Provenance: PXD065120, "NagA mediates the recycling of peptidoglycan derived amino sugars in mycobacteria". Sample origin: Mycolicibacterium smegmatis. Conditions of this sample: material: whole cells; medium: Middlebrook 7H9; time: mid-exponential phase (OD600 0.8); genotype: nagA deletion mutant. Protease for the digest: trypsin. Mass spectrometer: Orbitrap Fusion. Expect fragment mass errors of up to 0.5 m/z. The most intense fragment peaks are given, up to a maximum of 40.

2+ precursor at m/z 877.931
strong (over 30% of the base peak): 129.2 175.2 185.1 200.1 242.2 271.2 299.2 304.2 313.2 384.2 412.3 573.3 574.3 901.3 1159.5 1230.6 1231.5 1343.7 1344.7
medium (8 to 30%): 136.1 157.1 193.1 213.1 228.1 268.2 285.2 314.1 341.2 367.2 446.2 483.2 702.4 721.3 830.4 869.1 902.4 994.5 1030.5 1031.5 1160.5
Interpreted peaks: 175.2 -> y1, 304.2 -> y2, 573.3 -> y5, 702.4 -> y6, 830.4 -> y7, 901.3 -> y8, 1030.5 -> y9, 1159.5 -> y10, 1230.6 -> y11, 1343.7 -> y12, 185.1 -> b2, 242.2 -> b3, 313.2 -> b4, 412.3 -> b5, 285.2 -> a4, 157.1 -> y1-H2O or a2, 869.1 -> p-H2O++, 574.3 -> y5 isotope, 902.4 -> y8 isotope, 1031.5 -> y9 isotope, 1160.5 -> y10 isotope, 1231.5 -> y11 isotope, 1344.7 -> y12 isotope
Top hit: IAGAVLAEEAQEPGDER
Estimated probability: 99%
Elemental formula: C73H119N21O29; Calculated mass: 1753.8483 Da; Share of listed intensity explained: 69%; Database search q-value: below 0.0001; Protein match: 3-oxoadipate enol-lactone hydrolase/4-carboxymuconolactone decarboxylase (MSMEI_2542, I7FBV6); Residues: 118-134; Organism: Mycolicibacterium smegmatis; Observed mass: 1753.847 Da